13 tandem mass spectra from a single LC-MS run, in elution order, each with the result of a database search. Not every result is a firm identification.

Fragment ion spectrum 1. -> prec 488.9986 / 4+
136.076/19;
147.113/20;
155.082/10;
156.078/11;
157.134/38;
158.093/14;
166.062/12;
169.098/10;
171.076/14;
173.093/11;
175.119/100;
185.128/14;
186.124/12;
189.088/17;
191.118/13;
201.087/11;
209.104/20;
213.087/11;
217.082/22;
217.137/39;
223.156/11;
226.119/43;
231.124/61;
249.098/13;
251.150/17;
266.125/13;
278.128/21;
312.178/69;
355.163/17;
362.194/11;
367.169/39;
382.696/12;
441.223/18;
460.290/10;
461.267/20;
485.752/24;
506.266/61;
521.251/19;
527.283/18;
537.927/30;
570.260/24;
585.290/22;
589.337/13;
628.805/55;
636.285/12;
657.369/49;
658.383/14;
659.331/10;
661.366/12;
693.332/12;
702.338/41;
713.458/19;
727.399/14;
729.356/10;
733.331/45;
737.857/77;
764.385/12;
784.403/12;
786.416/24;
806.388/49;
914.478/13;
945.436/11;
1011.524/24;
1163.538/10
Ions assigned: 158.093: y1-NH3+ | 175.119: y1+ | 186.124: a2+ | 312.178: y2+ | 441.223: y3+ | 461.267: b4-H2O+ | 537.927: y14+++ | 570.260: y4+ | 585.290: b11++ | 628.805: y11++ | 693.332: y12-H2O++ | 702.338: y12++ | 737.857: y13++ | 806.388: y14++
ID: VNKHAFSGGRDTIEEHR
Probability: 99%

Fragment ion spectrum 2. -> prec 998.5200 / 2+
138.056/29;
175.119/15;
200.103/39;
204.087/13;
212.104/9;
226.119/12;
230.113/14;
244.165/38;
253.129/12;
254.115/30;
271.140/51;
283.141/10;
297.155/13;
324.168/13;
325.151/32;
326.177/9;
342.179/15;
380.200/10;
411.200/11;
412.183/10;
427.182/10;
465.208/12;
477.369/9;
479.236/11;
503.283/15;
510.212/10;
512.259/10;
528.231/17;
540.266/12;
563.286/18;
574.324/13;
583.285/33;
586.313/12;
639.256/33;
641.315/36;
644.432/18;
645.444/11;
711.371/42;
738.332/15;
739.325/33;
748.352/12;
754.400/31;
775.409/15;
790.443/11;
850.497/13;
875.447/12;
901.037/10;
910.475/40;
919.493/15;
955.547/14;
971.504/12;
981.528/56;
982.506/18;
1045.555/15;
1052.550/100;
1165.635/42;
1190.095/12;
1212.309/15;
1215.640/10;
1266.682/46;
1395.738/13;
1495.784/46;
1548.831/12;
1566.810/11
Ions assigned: 200.103: b2+ | 212.104: int. TQ-H2O | 230.113: int. TQ | 244.165: y2+ | 253.129: b3-H2O+ | 254.115: b3-NH3+ | 271.140: b3+ | 324.168: b4-H2O+ | 325.151: b4-NH3+ | 342.179: b4+ | 411.200: b5-H2O+ | 412.183: b5-NH3+ | 503.283: y5+ | 574.324: y6+ | 583.285: b7-H2O+ | 775.409: y16-NH3++ | 910.475: y9+ | 1052.550: y11+ | 1165.635: y12+ | 1266.682: y13+ | 1495.784: y15+
ID: QAAASATQTIAAAQHAASTPK at M+1
Probability: 90%

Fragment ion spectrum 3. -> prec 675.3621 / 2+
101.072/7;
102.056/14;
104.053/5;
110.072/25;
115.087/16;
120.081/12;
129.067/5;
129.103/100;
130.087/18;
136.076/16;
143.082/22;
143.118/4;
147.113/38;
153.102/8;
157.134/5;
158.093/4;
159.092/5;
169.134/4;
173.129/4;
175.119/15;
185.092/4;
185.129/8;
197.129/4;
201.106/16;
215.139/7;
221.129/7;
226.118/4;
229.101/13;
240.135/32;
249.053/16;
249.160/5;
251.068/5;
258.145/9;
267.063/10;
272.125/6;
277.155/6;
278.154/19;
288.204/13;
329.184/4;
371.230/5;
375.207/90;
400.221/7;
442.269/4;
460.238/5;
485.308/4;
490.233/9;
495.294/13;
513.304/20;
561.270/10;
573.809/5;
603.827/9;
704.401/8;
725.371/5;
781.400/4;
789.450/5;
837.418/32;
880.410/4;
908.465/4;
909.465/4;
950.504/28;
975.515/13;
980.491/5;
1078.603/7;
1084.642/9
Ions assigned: 102.056: Imm-E | 104.053: Imm-M | 115.087: a2+ | 129.103: y1-H2O+ | 130.087: y1-NH3+ | 136.076: Imm-Y | 143.082: b2+ | 147.113: y1+ | 157.134: int. LA-CO | 185.129: int. LA | 201.106: int. PM-CO | 229.101: int. PM | 240.135: int. EK-H2O | 249.160: int. LY-CO | 258.145: int. EK | 272.125: b3+ | 277.155: int. LY | 278.154: y2+ | 329.184: int. AEK | 371.230: int. EKL | 375.207: y3+ | 400.221: b4+ | 442.269: int. AEKL | 485.308: a5+ | 490.233: y4+ | 495.294: b5-H2O+ | 513.304: b5+ | 561.270: y5+ | 789.450: b7+ | 837.418: y7+ | 950.504: y8+ | 975.515: b9+ | 1078.603: y9+
ID: AAEKLYLADPMK
Probability: 99%

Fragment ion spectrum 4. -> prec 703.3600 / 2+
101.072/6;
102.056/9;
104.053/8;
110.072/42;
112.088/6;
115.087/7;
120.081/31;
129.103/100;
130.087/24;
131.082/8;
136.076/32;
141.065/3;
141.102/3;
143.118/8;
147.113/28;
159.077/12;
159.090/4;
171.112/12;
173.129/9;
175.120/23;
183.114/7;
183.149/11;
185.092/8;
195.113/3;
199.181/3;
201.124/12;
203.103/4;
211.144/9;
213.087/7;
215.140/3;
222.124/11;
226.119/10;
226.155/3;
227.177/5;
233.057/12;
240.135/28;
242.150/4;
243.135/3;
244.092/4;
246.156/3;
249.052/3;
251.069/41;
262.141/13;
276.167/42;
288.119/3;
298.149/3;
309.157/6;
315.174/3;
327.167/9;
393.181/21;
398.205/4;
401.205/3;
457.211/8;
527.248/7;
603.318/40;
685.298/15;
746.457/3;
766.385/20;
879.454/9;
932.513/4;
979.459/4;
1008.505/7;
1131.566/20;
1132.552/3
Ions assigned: 101.072: Imm-Q | 102.056: Imm-E | 104.053: Imm-M | 129.103: y1-H2O+ | 130.087: y1-NH3+ | 136.076: Imm-Y | 147.113: y1+ | 222.124: b2-H2O+ | 240.135: b2+ | 262.141: y2+ | 288.119: int. SAE | 309.157: b3-H2O+ | 327.167: b3+ | 393.181: y3+ | 398.205: b4+ | 401.205: int. SAEI | 457.211: int. PIMD | 527.248: b5+ | 603.318: y5+ | 766.385: y6+ | 1008.505: y8+
ID: (pyro)-QKSAEIYPIMDK
Probability: 99%

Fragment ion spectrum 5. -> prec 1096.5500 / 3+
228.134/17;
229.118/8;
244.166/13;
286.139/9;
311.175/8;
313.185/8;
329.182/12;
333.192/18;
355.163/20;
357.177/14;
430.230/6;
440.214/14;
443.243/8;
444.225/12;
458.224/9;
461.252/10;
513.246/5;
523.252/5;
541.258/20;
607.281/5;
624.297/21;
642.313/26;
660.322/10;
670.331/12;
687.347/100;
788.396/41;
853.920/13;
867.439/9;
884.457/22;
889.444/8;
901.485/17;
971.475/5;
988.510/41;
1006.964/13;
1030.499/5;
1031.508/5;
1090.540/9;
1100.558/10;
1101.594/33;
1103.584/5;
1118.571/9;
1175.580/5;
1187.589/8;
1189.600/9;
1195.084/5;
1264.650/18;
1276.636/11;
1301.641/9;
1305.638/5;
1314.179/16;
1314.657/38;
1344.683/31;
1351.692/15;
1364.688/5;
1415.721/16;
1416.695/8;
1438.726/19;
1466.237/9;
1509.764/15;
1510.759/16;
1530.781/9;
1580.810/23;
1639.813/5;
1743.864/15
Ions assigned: 228.134: b3+ | 229.118: int. VE | 286.139: int. GVE | 313.185: int. PSK | 329.182: a4+ | 333.192: y2+ | 355.163: int. PEQ | 357.177: b4+ | 430.230: a5+ | 440.214: b5-H2O+ | 443.243: y3-H2O+ | 444.225: y3-NH3+ | 458.224: b5+ | 461.252: y3+ | 541.258: b6-H2O+ | 642.313: b7-H2O+ | 660.322: b7+ | 670.331: y5-NH3+ | 687.347: y5+ | 788.396: y6+ | 853.920: b16++ | 884.457: y7-NH3+ | 889.444: b17++ | 901.485: y7+ | 971.475: y8-NH3+ | 988.510: y8+ | 1090.540: precursor-NH3+++ | 1100.558: b11+ | 1101.594: y9+ | 1187.589: b12+ | 1264.650: y10+ | 1301.641: b13+ | 1305.638: y23-NH3++ | 1314.179: y23++ | 1351.692: y11+ | 1364.688: y24++ | 1438.726: y12+ | 1509.764: y13+ | 1510.759: y13+ iso1 | 1580.810: y14+ | 1743.864: y15+
ID: AGVETTTPSKQSNNKYAASSYLSLTPEQWK at M+1
Probability: 90%

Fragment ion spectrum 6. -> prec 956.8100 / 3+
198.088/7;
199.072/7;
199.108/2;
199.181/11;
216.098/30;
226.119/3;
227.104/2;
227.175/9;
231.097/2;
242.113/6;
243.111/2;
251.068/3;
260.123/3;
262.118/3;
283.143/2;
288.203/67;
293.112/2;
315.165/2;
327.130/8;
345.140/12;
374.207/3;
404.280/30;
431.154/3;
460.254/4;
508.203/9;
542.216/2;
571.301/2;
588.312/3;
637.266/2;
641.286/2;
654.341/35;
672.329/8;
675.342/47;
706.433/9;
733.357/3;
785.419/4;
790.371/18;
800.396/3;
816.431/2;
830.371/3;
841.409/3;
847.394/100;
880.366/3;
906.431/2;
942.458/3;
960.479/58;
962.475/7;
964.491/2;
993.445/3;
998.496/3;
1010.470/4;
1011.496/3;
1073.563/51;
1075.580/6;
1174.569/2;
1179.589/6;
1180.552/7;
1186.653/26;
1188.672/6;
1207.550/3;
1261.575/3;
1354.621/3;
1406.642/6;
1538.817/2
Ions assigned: 198.088: b2-H2O+ | 199.072: b2-NH3+ | 199.181: int. II-CO | 216.098: b2+ | 227.175: int. II | 231.097: int. TE | 243.111: int. NQ | 262.118: int. FN | 288.203: y2+ | 293.112: int. EY | 315.165: int. SNI | 327.130: b3-H2O+ | 345.140: b3+ | 431.154: int. DNSN | 460.254: y4+ | 508.203: b4+ | 588.312: y5+ | 637.266: b5-H2O+ | 675.342: y6+ | 790.371: y7+ | 830.371: y8-NH3+ | 841.409: b14++ | 847.394: y8+ | 942.458: y9-H2O+ | 960.479: y9+ | 993.445: b8-NH3+ | 1010.470: b8+ | 1073.563: y10+ | 1186.653: y11+
ID: NTEYFNQLKDNSNIILLGDSQGDLR at M+1
Probability: 60%
Not ruled out: NTEYFNQLKDNSN(deam)IILLGDSQGDLR (15%); NTEYFNQLKDN(deam)SNIILLGDSQGDLR (10%)

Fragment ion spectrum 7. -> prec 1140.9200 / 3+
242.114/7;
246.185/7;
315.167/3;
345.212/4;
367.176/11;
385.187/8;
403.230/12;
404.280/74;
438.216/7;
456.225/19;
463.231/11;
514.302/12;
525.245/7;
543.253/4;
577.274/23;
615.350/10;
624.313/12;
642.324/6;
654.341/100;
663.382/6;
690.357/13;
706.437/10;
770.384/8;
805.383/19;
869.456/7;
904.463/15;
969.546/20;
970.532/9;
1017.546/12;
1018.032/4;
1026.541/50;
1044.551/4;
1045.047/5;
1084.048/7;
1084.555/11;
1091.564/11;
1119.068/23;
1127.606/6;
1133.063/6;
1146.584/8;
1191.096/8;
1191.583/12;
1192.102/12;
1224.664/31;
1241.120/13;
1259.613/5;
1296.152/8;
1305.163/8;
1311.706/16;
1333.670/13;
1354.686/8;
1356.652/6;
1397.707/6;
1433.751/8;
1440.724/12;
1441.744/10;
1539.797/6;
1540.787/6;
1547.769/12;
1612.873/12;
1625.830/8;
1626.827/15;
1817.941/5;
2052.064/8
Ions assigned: 242.114: int. PGS | 315.167: int. SVQ | 367.176: int. PTW-H2O | 385.187: int. PTW | 456.225: int. PTWA | 514.302: y4+ | 615.350: y5+ | 642.324: int. PTWASV | 969.546: y8+ | 1017.546: y20-H2O++ | 1018.032: y20-NH3++ | 1026.541: y20++ | 1084.048: y21++ | 1084.555: y21++ iso1 | 1127.606: y10+ | 1133.063: y22-NH3++ | 1191.096: y23++ | 1224.664: y11+ | 1296.152: y25-NH3++ | 1311.706: y12+ | 1397.707: y27++ | 1440.724: y13+ | 1539.797: y14+ | 1540.787: y14+ iso1 | 1626.827: y15+ | 2052.064: y20+
ID: AVPTWASVQVVDDPGSLASVESPGTPKETPIER at M+1
Probability: 80%
Not ruled out: AVPTWASVQ(deam)VVDDPGSLASVESPGTPKETPIER (5%)

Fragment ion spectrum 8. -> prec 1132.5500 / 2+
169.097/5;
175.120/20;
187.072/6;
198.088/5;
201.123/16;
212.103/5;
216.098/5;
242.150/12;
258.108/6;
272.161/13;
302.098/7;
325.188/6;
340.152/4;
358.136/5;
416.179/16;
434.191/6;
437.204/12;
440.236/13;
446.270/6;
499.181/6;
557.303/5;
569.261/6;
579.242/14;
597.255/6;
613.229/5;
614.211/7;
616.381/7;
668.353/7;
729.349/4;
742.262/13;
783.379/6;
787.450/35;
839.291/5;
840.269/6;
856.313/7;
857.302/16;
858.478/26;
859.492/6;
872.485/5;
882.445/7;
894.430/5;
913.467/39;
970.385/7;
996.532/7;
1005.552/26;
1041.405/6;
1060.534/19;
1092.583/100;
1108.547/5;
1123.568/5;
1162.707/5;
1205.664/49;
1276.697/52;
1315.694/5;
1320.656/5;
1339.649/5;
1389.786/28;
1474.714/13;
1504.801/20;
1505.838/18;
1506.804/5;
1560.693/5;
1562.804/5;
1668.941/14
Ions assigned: 175.120: y1+ | 187.072: int. GE | 198.088: b2-H2O+ | 201.123: int. IS | 216.098: b2+ | 272.161: int. AIS | 302.098: int. GED | 358.136: int. DNQ | 446.270: y4+ | 499.181: b5-H2O+ | 613.229: b6-H2O+ | 614.211: b6-NH3+ | 616.381: y6+ | 742.262: b7-NH3+ | 787.450: y8+ | 856.313: b8-H2O+ | 857.302: b8-NH3+ | 858.478: y9+ | 970.385: b9-NH3+ | 1005.552: y10+ | 1041.405: b10-NH3+ | 1092.583: y11+ | 1205.664: y12+ | 1276.697: y13+ | 1389.786: y14+ | 1504.801: y15+
ID: QSGEDNQDLAISFAGNGLSALR at M+1
Probability: 90%

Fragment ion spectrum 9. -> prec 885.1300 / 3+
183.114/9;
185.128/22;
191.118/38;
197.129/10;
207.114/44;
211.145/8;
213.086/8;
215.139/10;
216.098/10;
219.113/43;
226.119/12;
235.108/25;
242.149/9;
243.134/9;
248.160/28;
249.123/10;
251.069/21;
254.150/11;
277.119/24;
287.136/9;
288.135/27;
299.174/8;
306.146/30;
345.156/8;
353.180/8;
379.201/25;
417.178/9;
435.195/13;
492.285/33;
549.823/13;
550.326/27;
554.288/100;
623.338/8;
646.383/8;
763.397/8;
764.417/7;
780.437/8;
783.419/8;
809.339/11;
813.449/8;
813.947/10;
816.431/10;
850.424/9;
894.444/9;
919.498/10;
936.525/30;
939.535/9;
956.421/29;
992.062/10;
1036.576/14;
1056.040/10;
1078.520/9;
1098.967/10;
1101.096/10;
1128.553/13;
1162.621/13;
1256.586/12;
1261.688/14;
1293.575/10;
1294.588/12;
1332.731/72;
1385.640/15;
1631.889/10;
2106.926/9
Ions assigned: 191.118: a2+ | 219.113: b2+ | 242.149: int. GAL | 248.160: y2+ | 288.135: b3-H2O+ | 299.174: int. LAN | 306.146: b3+ | 379.201: y3+ | 435.195: b4-H2O+ | 492.285: y4+ | 780.437: y14++ | 894.444: b18-NH3++ | 919.498: y8+ | 936.525: y18++ | 1162.621: y10+ | 1261.688: y11+ | 1332.731: y12+
ID: FASFEAQGALANIAVDKANLEIMTK at M+1
Probability: 55%
Not ruled out: FASFEAQ(deam)GALANIAVDKANLEIMTK (30%)

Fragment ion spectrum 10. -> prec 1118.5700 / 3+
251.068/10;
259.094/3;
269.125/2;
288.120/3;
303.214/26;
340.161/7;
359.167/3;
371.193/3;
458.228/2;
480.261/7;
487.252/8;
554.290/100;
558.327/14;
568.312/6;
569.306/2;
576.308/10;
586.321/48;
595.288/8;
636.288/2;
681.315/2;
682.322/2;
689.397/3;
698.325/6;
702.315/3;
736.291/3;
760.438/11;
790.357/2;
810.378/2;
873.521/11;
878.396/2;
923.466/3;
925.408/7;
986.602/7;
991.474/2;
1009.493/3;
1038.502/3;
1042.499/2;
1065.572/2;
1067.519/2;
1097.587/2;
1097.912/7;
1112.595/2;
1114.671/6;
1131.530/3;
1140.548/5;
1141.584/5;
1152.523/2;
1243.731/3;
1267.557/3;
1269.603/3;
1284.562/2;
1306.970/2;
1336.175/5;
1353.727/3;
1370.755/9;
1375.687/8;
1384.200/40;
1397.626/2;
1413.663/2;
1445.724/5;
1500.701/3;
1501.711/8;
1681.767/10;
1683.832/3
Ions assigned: 259.094: int. EE | 288.120: int. SEA | 303.214: y2+ | 371.193: int. EAAV | 480.261: int. VPPW | 487.252: b5+ | 558.327: a6+ | 568.312: b6-H2O+ | 576.308: y5+ | 586.321: b6+ | 595.288: int. PPWVD | 689.397: y6+ | 760.438: y7+ | 873.521: y8+ | 986.602: y9+ | 1065.572: b10+ | 1114.671: y10+ | 1353.727: y12-NH3+ | 1370.755: y12+ | 1375.687: y24-NH3++ | 1384.200: y24++
ID: KSEAAVPPWVDTNDEETIQQQILALSADKR at M+1
Probability: 65%
Not ruled out: KSEAAVPPWVDTN(deam)DEETIQQQILALSADKR (10%); KSEAAVPPWVDTNDEETIQQ(deam)QILALSADKR (10%); KSEAAVPPWVDTNDEETIQ(deam)QQILALSADKR (5%)

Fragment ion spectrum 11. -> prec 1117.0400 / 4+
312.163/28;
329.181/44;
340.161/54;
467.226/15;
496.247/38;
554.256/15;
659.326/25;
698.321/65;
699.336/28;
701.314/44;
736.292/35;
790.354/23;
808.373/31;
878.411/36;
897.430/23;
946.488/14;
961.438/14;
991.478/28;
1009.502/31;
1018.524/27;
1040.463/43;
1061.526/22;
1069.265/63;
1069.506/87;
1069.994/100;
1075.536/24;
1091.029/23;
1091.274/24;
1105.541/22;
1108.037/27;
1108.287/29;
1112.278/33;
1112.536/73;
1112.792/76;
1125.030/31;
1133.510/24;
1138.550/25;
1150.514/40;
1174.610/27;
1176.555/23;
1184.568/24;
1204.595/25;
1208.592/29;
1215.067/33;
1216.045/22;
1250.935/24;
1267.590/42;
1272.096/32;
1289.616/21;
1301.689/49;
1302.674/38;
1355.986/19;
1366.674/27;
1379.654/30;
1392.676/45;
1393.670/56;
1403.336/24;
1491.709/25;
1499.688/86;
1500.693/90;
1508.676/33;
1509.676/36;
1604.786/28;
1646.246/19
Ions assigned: 329.181: b3+ | 496.247: b5-H2O+ | 897.430: b9-NH3+ | 946.488: y8+ | 1009.502: b18-H2O++ | 1018.524: b18++ | 1061.526: b10+ | 1069.994: y18++ | 1075.536: y9+ | 1091.029: b19-H2O++ | 1112.536: precursor-H2O++++ | 1112.792: precursor-NH3++++ | 1125.030: y19-H2O++ | 1174.610: b11+ | 1184.568: y29+++ | 1204.595: y10+ | 1272.096: y21++ | 1355.986: y34+++ | 1379.654: y35+++ | 1392.676: y12+ | 1393.670: y23++ | 1403.336: y36+++ | 1491.709: y13+ | 1499.688: y25-NH3++ | 1646.246: y27++
ID: EKAANSLEAFIFETQDKLYQPEYQ(deam)EVSTEEQREEISGK
Probability: 35%
Not ruled out: EKAANSLEAFIFETQDKLYQPEYQEVSTEEQREEISGK at M+1 (30%); EKAANSLEAFIFETQDKLYQ(deam)PEYQEVSTEEQREEISGK (25%)

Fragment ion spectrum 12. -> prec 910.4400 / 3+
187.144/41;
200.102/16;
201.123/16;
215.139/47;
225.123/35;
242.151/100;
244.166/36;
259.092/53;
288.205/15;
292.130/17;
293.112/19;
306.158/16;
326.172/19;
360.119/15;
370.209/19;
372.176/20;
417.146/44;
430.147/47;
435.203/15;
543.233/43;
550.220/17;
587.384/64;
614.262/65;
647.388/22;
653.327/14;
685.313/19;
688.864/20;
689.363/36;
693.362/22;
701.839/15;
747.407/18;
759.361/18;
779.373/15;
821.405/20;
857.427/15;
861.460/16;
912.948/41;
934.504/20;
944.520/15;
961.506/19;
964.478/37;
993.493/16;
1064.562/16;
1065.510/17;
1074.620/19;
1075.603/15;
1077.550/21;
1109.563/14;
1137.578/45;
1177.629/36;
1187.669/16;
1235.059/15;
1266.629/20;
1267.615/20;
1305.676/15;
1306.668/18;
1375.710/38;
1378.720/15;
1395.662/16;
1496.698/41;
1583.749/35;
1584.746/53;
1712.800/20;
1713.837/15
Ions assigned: 225.123: b2-NH3+ | 242.151: b2+ | 306.158: y2+ | 370.209: b3+ | 372.176: int. EEI | 435.203: y3+ | 550.220: int. QYEE | 747.407: y6+ | 861.460: y7+ | 912.948: y15++ | 1137.578: y9+ | 1266.629: y10+ | 1395.662: y11+ | 1496.698: y12+ | 1583.749: y13+ | 1584.746: y13+ iso1
ID: LQQYEEIIQSTEEFENALKEMR at M+1
Probability: 70%
Not ruled out: LQQYEEIIQ(deam)STEEFENALKEMR (10%); LQQ(deam)YEEIIQSTEEFENALKEMR (10%)

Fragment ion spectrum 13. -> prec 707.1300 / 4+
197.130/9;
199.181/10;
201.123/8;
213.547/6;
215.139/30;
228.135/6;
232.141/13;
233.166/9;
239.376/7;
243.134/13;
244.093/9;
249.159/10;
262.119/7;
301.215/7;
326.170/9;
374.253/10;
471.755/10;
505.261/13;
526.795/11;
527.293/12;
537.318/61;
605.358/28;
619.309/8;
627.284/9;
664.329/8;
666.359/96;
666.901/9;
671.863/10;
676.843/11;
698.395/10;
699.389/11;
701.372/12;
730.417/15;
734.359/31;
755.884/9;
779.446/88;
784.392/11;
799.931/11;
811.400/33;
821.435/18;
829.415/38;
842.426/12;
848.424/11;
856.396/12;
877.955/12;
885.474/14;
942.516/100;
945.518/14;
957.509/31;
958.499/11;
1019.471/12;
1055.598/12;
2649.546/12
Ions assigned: 197.130: int. TI-H2O | 215.139: int. TI | 243.134: int. LE | 244.093: int. DQ | 374.253: y3+ | 471.755: y7++ | 526.795: b9-H2O++ | 527.293: b9-NH3++ | 537.318: y4+ | 666.359: y5+ | 698.395: b12-H2O++ | 779.446: y6+ | 811.400: b7-H2O+ | 821.435: b14++ | 829.415: b7+ | 885.474: b15++ | 942.516: y7+ | 957.509: b8+ | 1055.598: y8+
ID: EALERTEKLLETIDQLYLEYAKR at M+1
Probability: 85%

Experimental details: Organism: Homo sapiens. Colon mucosa biopsies from ulcerative colitis patients (non-inflamed tissue) and healthy controls were profiled by label-free proteomics to study the host-microbial interacting surface. Ten patients and ten controls were sampled, and each biopsy was analysed in technical triplicate in one batch. Sample conditions: material: colon mucosa biopsy (sigmoid); clinical group: ulcerative colitis (non-inflamed tissue); method: nanoLC C18, Q Exactive Plus, positive DDA, label-free. Protease used: trypsin. The spectra were recorded with HCD fragmentation.